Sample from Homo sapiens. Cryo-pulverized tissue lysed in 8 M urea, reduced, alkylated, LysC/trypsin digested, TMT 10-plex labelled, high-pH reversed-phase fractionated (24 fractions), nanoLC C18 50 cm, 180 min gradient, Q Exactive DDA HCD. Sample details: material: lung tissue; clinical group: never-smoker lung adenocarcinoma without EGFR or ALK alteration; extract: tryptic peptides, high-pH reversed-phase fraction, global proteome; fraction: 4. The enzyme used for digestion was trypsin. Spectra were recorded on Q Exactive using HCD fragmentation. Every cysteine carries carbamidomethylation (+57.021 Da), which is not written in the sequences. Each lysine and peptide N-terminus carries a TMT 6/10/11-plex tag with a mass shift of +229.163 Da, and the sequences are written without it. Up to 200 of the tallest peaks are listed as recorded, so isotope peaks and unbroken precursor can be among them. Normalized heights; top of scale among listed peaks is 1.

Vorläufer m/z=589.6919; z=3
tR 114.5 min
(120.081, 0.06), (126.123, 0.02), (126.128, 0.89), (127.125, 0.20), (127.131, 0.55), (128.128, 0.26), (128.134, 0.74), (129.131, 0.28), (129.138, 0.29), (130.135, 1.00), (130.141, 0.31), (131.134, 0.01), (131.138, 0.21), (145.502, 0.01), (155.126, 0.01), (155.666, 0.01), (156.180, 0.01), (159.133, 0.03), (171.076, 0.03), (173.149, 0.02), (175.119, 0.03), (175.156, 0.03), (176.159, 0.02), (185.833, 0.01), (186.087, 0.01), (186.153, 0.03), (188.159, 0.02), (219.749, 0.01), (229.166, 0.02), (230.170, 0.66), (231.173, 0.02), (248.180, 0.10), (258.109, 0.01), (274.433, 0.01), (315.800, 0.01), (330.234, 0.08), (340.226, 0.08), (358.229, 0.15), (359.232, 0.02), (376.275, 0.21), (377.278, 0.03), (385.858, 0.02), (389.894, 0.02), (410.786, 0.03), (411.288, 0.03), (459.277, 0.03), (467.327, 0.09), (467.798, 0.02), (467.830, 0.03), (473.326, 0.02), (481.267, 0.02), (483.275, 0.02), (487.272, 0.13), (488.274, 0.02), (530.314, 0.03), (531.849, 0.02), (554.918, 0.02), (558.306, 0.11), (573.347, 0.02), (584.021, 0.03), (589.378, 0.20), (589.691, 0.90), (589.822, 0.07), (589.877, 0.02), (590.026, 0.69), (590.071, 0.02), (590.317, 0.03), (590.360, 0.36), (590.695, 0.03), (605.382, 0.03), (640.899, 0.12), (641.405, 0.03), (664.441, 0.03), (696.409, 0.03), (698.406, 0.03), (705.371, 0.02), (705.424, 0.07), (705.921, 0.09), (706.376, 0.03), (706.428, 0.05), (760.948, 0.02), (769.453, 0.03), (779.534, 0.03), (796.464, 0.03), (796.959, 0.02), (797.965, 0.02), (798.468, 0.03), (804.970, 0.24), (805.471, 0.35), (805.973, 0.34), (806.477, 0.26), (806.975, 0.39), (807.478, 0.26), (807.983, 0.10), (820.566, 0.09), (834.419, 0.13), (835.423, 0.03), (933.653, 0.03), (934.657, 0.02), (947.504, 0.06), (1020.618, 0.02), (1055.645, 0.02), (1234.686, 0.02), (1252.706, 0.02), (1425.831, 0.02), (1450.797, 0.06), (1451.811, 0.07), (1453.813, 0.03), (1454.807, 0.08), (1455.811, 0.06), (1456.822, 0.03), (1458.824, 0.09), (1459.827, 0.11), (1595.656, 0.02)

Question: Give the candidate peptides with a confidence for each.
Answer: QEAFEISKK [0.99]

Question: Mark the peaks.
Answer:
* 376.275 = y1
* 820.566 = y3
* 410.786 = y3 2+
* 933.653 = y4
* 467.327 = y4 2+
* 531.849 = y5 2+
* 605.382 = y6 2+
* 640.899 = y7 2+
* 705.424 = y8 2+
* 358.229 = b1
* 487.272 = b2
* 558.306 = b3
* 705.371 = b4
* 834.419 = b5
* 947.504 = b6
* 696.409 = b8 2+
* 330.234 = a1
* 459.277 = a2
* 530.314 = a3
* 584.021 = parent-NH3 3+
* 589.691 = parent 3+
* 120.081 = imm(F)
* 230.170 = whole tag
* 126.123 = tag reporter
* 126.128 = tag reporter
* 127.125 = tag reporter
* 127.131 = tag reporter
* 128.128 = tag reporter
* 128.134 = tag reporter
* 129.131 = tag reporter
* 129.138 = tag reporter
* 130.135 = tag reporter
* 130.141 = tag reporter
* 131.134 = tag reporter
* 131.138 = tag reporter
* 231.173 = whole tag iso1
* 359.232 = b1 iso1
* 377.278 = y1 iso1
* 411.288 = y3 2+ iso1
* 467.830 = y4 2+ iso1
* 488.274 = b2 iso1
* 590.026 = parent 3+ iso1
* 590.360 = parent 3+ iso2
* 590.695 = parent 3+ iso3
* 641.405 = y7 2+ iso1
* 705.921 = y8 2+ iso1
* 706.428 = y8 2+ iso2
* 835.423 = b5 iso1
* 934.657 = y4 iso1

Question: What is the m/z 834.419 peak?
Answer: That's b5 at m/z 834.419, in other words the first 5 residues (QEAFE), charge 1+.

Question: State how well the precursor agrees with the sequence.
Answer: theoretical_mz=589.6922; error=-0.5 ppm.

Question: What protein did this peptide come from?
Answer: 14-3-3 protein beta/alpha (YWHAB, P31946), residues 152 to 160; it is shared, with other genes numbering 1.